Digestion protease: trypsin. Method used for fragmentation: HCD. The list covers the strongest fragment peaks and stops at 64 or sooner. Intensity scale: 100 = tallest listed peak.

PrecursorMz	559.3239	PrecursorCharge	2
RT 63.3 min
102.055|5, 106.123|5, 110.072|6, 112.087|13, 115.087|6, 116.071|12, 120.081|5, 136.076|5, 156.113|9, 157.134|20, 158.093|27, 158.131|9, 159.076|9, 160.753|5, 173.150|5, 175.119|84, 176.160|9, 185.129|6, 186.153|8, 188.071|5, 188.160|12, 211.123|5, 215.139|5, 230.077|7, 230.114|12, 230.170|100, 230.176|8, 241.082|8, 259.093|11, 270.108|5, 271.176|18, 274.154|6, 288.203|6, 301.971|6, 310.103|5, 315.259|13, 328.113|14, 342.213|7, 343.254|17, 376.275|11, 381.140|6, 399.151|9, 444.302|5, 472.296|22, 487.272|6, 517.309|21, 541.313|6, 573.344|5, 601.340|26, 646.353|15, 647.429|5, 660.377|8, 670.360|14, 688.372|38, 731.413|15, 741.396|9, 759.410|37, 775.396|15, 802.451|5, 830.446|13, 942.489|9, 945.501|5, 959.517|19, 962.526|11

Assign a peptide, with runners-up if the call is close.
[TMT6plex]-IEESAALR - 99%

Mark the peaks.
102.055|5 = imm. E, 106.123|5 = ?, 110.072|6 = ?, 112.087|13 = imm. R-NH3, 115.087|6 = ?, 116.071|12 = ?, 120.081|5 = ?, 136.076|5 = ?, 156.113|9 = ?, 157.134|20 = internal AL-CO, 158.093|27 = y1-NH3, 158.131|9 = ?, 159.076|9 = internal SA, 160.753|5 = ?, 173.150|5 = ?, 175.119|84 = y1, 176.160|9 = ?, 185.129|6 = internal AL, 186.153|8 = ?, 188.071|5 = ?, 188.160|12 = ?, 211.123|5 = ?, 215.139|5 = ?, 230.077|7 = ?, 230.114|12 = internal SAA, 230.170|100 = tag ion, 230.176|8 = ?, 241.082|8 = internal EE-H2O, 259.093|11 = internal EE, 270.108|5 = ?, 271.176|18 = y2-NH3, 274.154|6 = ?, 288.203|6 = y2, 301.971|6 = ?, 310.103|5 = ?, 315.259|13 = a1, 328.113|14 = ?, 342.213|7 = y3-NH3, 343.254|17 = b1, 376.275|11 = ?, 381.140|6 = ?, 399.151|9 = ?, 444.302|5 = a2, 472.296|22 = b2, 487.272|6 = ?, 517.309|21 = y5, 541.313|6 = ?, 573.344|5 = a3, 601.340|26 = b3, 646.353|15 = y6, 647.429|5 = ?, 660.377|8 = a4, 670.360|14 = b4-H2O, 688.372|38 = b4, 731.413|15 = a5, 741.396|9 = b5-H2O, 759.410|37 = b5, 775.396|15 = y7, 802.451|5 = a6, 830.446|13 = b6, 942.489|9 = ?, 945.501|5 = ?, 959.517|19 = ?, 962.526|11 = ?